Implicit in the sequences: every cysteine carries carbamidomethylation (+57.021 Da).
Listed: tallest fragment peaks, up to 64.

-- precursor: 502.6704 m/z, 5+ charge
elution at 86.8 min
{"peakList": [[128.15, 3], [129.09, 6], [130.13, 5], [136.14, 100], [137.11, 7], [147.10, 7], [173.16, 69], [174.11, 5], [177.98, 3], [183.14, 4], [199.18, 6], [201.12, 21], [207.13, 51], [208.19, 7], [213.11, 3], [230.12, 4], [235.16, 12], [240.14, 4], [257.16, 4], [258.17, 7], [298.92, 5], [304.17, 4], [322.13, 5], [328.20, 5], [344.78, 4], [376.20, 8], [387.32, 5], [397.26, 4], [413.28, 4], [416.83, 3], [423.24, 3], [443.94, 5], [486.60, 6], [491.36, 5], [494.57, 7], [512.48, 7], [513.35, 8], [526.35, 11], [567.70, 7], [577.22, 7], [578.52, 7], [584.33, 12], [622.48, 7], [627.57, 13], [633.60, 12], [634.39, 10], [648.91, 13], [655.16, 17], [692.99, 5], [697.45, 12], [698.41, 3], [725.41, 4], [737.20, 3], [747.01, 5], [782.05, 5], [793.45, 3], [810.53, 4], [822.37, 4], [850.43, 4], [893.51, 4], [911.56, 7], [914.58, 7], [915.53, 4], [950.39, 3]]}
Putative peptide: AYSILPDDGRM(+15.99)LLHTILAHTQK
Confidence: 99%
Modified residues: oxidation on M11; Chemical formula: C111H181N31O33S; Theoretical neutral mass: 2508.3159 Da; Precursor error: -0.1 ppm; Backbone bonds with an ion: 10 of 21; Protein's organism: Mycolicibacterium smegmatis; Measured neutral mass: 2508.316 Da; Residues the ladder does not order: A1-Y2, P6-H14, T20-Q21
Peak identities: imm(Y) at 136.14, a2 at 207.13, y17 3+ at 655.16, y6 at 697.45, y5 at 584.33, b2 at 235.16, y3 at 376.20, y4 at 513.35, y2-NH3 at 258.17, y8 at 911.56, y1 at 147.10, b3 at 322.13, b15 2+ at 850.43, b3-H2O at 304.17, y7 at 810.53, y8-H2O at 893.51, y6 iso1 at 698.41, y7-NH3 at 793.45

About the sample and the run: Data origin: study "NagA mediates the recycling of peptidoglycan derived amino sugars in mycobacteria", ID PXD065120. Organism of origin: Mycolicibacterium smegmatis. Experimental condition: material: whole cells; medium: Middlebrook 7H9; time: mid-exponential phase (OD600 0.8); genotype: wild type. Protease for the digest: trypsin. Source instrument: Orbitrap Fusion. Fragment m/z values are accurate only to about 0.5.